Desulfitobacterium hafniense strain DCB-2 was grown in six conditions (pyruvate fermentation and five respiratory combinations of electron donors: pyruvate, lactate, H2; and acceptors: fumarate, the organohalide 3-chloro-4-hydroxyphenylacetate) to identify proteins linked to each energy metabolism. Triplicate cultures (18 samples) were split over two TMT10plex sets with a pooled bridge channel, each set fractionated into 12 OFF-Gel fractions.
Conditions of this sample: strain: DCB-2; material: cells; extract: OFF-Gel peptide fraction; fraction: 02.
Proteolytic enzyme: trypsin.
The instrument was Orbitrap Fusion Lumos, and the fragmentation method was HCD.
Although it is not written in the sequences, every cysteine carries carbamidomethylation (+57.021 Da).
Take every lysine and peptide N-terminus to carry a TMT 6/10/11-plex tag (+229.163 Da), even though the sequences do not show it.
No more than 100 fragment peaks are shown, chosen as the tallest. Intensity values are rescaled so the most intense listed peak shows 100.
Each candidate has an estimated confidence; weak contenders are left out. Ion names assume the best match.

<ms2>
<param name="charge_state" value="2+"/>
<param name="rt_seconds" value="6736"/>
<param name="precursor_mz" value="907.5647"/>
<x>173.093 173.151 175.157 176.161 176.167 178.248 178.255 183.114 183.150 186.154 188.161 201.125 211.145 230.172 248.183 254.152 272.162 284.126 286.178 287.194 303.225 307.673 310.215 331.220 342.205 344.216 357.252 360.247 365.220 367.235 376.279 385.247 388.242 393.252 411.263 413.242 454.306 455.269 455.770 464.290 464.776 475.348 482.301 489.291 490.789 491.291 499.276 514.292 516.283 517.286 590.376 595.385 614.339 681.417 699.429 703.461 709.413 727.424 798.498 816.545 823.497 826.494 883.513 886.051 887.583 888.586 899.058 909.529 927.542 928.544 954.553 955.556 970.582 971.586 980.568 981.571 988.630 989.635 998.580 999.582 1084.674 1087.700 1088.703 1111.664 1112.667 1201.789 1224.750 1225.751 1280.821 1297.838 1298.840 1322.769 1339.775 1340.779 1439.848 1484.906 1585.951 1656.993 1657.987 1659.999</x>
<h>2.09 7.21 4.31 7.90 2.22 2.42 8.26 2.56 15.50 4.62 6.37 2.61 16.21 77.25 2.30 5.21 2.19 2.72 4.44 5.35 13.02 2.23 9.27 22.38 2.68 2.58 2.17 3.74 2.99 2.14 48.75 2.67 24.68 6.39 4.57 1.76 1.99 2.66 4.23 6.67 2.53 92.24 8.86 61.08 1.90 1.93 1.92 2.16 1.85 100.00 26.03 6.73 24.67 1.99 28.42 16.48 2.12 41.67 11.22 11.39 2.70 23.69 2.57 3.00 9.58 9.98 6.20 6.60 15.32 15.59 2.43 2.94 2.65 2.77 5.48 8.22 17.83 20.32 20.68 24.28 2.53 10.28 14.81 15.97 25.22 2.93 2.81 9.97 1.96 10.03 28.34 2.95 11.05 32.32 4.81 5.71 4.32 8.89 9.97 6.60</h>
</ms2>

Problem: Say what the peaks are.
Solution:
376.279	y1 +K
475.348	y2 +V
590.376	y3 +D
703.461	y4 +I
816.545	y5 +L
887.583	y6 +A
988.630	y7 +T
1087.700	y8 +V
1297.838	y10 +PI
331.220	b1 +T
388.242	b2 +G
517.286	b3 +E
614.339	b4 +P
727.424	b5 +I
826.494	b6 +V
927.542	b7 +T
998.580	b8 +A
1111.664	b9 +L
1224.750	b10 +I
1339.775	b11 +D
1280.821	y10-NH3
499.276	b3-H2O
709.413	b5-H2O
909.529	b7-H2O
980.568	b8-H2O
303.225	a1
360.247	a2
489.291	a3
699.429	a5
798.498	a6
970.582	a8
173.093	int. TA
183.114	int. VT-H2O
183.150	int. PI-CO
201.125	int. VT
211.145	int. PI
254.152	int. VTA-H2O
272.162	int. VTA
284.126	int. GEP
286.178	int. TAL
310.215	int. PIV
342.205	int. LID
385.247	int. IVTA
411.263	int. PIVT
413.242	int. ALID
482.301	int. PIVTA
595.385	int. PIVTAL
230.172	cleaved tag
888.586	y6 isotope
928.544	b7 isotope
971.586	a8 isotope
989.635	y7 isotope
999.582	b8 isotope

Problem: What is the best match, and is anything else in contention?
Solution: TGEPIVTALIDVK (0.99)

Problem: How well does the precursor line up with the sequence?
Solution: The theoretical m/z is 907.5556, which gives an error of +10.0 ppm.

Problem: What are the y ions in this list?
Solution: y1, y2, y3, y4, y5, y6, y7, y8 and y10.

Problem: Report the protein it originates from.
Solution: Transcriptional regulator, AsnC family (Dhaf_2404, B8FTJ8), residues 60 to 72.